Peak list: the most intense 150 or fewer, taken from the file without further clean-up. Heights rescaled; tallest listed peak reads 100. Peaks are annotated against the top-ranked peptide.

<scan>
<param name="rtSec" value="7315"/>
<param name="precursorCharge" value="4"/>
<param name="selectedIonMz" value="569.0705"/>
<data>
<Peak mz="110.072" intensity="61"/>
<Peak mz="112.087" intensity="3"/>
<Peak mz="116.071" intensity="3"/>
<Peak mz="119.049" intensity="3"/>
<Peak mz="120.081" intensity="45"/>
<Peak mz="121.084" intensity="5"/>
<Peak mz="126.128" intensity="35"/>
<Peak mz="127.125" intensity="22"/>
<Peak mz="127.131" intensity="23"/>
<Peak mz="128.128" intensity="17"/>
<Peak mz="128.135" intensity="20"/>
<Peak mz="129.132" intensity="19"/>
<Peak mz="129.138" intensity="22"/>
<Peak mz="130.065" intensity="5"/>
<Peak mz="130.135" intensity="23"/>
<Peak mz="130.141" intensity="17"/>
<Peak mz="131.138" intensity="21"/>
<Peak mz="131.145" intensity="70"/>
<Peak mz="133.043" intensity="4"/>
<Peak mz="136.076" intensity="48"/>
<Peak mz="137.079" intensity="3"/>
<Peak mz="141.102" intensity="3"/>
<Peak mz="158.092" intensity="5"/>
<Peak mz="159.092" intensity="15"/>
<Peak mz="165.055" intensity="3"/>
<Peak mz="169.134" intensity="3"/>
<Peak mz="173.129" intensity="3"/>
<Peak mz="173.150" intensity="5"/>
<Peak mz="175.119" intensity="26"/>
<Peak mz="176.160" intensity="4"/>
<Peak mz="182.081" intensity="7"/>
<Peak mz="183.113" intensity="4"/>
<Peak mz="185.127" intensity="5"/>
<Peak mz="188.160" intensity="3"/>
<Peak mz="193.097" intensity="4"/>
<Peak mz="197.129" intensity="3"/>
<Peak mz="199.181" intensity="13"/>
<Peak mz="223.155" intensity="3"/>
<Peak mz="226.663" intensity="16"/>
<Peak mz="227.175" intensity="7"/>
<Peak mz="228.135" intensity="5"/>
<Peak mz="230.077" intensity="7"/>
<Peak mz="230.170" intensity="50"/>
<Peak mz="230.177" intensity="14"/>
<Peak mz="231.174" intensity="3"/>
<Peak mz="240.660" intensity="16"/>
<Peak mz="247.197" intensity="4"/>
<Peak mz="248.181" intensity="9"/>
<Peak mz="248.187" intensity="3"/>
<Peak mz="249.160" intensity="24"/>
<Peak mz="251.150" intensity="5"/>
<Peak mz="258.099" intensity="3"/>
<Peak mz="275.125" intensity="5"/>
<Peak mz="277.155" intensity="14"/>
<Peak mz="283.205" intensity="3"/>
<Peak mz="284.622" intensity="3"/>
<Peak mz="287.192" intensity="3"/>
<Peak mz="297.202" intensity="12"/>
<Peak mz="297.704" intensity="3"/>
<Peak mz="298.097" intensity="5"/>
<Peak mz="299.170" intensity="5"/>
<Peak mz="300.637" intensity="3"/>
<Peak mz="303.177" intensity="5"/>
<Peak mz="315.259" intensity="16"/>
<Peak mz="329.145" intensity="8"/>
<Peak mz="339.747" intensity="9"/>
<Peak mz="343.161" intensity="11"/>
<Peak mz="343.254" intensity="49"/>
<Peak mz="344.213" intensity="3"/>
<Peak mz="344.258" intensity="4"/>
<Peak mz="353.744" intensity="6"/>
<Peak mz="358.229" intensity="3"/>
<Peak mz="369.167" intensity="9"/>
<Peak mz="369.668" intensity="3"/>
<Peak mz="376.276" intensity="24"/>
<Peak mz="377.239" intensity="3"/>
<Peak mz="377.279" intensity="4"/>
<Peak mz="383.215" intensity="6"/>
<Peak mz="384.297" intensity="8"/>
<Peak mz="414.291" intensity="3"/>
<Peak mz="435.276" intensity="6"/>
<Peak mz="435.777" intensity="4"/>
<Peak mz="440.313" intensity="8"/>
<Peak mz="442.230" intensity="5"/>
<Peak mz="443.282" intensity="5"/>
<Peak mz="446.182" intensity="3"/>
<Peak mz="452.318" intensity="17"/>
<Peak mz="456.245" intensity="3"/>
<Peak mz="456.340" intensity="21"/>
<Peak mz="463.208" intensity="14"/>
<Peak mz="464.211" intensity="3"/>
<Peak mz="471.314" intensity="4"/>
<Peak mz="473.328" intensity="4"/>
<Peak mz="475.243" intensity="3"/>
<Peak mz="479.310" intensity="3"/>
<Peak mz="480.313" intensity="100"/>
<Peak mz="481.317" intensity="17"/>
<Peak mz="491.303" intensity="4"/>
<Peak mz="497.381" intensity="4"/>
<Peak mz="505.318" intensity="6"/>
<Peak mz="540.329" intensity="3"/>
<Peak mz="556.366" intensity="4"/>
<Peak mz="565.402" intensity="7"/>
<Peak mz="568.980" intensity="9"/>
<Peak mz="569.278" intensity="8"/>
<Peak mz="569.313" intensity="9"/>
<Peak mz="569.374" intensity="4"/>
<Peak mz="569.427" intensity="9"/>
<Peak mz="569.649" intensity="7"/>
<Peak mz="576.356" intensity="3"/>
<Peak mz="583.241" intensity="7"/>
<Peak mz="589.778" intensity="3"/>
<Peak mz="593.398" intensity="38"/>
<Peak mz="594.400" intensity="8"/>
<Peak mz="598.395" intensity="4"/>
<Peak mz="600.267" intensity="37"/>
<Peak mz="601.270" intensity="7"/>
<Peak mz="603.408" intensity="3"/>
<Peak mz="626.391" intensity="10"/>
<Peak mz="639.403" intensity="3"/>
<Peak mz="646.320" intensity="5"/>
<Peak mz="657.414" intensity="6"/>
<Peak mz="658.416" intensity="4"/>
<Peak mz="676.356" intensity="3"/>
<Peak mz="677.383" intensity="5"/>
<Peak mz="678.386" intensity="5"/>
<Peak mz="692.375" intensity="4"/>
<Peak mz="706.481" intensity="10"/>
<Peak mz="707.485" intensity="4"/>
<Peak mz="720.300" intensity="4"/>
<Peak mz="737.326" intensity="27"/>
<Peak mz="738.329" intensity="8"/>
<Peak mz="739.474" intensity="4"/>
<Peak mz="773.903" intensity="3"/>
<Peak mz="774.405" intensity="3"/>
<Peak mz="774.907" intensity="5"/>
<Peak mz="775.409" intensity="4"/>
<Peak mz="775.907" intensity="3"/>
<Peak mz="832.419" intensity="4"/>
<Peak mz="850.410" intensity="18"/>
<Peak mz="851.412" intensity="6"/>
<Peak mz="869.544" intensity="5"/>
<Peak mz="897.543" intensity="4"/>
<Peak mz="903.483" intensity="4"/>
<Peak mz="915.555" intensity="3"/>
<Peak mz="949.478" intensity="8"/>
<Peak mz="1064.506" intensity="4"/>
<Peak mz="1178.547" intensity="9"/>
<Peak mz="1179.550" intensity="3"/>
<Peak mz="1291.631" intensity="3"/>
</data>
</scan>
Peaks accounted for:
110.072 → imm(H)
112.087 → imm(R-NH3)
126.128 → reporter
127.125 → reporter
127.131 → reporter
128.128 → reporter
128.135 → reporter
129.132 → reporter
129.138 → reporter
130.135 → reporter
130.141 → reporter
131.138 → reporter
131.145 → reporter
133.043 → imm(C(cam))
136.076 → imm(Y)
137.079 → imm(Y) isotope
158.092 → y1-NH3+
175.119 → y1+
199.181 → internal LI-CO
223.155 → internal HL-CO
227.175 → internal LI
228.135 → internal IN
230.077 → internal ND
230.170 → intact tag
231.174 → intact tag isotope
240.660 → b2++
249.160 → internal IY-CO
251.150 → internal HL
275.125 → internal HH
277.155 → internal IY
297.202 → b3++
297.704 → b3++ isotope
298.097 → internal HC[+57.0215]
300.637 → y4++
303.177 → y2+
315.259 → a1+
329.145 → internal NDV
343.161 → internal IND
343.254 → b1+
344.258 → b1+ isotope
353.744 → b4++
369.167 → y5++
369.668 → y5++ isotope
435.276 → b5++
435.777 → b5++ isotope
442.230 → internal INDV
446.182 → y3-NH3+
452.318 → a2+
456.245 → internal LIND
463.208 → y3+
464.211 → y3+ isotope
475.243 → y7++
480.313 → b2+
481.317 → b2+ isotope
565.402 → a3+
583.241 → y4-NH3+
589.778 → y9++
593.398 → b3+
594.400 → b3+ isotope
600.267 → y4+
601.270 → y4+ isotope
646.320 → y10++
706.481 → b4+
707.485 → b4+ isotope
720.300 → y5-NH3+
737.326 → y5+
738.329 → y5+ isotope
832.419 → y13-NH3++
850.410 → y6+
851.412 → y6+ isotope
869.544 → b5+
949.478 → y7+
1064.506 → y8+
1178.547 → y9+
1179.550 → y9+ isotope
1291.631 → y10+
Assignment: [+229.1629]-LHLIYLINDVLHHC[+57.0215]QR
Assignment confidence: 0.99
Modifications: a TMT 6/10/11-plex tag on the N-terminus and carbamidomethylation on C14 | Molecular formula: C100[13C]4H166N29[15N]O25S | Theoretical neutral mass: 2272.2466 Da | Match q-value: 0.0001 | Protein: Calcium homeostasis endoplasmic reticulum protein (CHERP, Q8IWX8)

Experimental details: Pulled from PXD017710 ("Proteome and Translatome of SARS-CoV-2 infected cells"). Material from Homo sapiens was analysed. The sample: run type: fraction series; material: cells; fraction: 8. The protease here was trypsin. How were the spectra acquired? On Q Exactive HF, using HCD.